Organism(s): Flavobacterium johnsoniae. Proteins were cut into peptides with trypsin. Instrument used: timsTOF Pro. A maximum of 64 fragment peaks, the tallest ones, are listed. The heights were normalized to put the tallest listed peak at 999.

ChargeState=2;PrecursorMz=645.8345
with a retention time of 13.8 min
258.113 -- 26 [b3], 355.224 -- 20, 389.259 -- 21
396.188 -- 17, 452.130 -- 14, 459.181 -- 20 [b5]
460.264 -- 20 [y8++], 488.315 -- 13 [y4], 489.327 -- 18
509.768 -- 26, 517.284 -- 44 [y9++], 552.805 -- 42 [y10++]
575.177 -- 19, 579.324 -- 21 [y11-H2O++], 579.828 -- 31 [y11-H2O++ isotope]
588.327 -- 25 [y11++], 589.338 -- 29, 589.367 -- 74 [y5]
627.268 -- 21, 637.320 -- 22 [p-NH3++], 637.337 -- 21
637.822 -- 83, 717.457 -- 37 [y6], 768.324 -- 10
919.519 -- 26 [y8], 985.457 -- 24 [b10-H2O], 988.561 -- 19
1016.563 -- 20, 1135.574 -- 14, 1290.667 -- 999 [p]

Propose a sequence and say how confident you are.
DAANSDKTVTIR (99%)

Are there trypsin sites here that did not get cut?
The chain stayed uncut after K7, which makes 1.